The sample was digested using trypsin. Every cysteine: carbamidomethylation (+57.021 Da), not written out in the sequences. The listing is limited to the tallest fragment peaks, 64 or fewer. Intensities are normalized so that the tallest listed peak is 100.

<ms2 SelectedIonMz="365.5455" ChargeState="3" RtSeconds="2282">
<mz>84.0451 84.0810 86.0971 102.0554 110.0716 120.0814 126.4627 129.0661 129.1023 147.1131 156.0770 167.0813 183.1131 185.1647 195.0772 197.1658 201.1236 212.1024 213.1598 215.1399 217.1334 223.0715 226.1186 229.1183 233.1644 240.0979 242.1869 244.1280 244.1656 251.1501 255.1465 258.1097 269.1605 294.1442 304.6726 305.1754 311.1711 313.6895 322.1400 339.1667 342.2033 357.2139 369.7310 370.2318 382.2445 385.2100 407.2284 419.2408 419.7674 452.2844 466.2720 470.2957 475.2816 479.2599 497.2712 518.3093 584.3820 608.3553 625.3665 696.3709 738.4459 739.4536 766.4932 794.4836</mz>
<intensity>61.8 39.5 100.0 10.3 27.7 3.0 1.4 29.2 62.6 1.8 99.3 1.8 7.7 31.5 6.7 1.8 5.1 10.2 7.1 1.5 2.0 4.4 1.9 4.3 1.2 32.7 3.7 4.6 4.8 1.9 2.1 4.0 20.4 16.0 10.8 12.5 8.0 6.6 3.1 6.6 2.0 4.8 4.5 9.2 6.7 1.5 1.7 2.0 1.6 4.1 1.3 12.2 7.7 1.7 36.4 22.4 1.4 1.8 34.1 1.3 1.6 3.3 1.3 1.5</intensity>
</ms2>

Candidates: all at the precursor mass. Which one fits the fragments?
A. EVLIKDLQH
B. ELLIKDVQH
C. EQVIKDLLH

Option C. Number of matched b and y ions: 3 for A, 1 for B and 8 for C.

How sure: 0.99
Assigned peaks:
* 156.0770 = y1
* 269.1605 = y2
* 382.2445 = y3
* 497.2712 = y4
* 625.3665 = y5
* 738.4459 = y6
* 369.7310 = y6^2
* 258.1097 = b2
* 251.1501 = y2-18
* 479.2599 = y4-18
* 304.6726 = y5-17^2
* 240.0979 = b2-18
* 339.1667 = b3-18
* 102.0554 = a1
* 185.1647 = internal-VI-28
* 201.1236 = internal-DL-28
* 213.1598 = internal-VI
* 229.1183 = internal-DL
* 242.1869 = internal-IK
* 244.1280 = internal-KD
* 342.2033 = internal-DLL
* 357.2139 = internal-IKD
* 470.2957 = internal-IKDL
* 84.0451 = E-18 immonium
* 84.0810 = K-17 immonium
* 86.0971 = L/I immonium
* 110.0716 = H immonium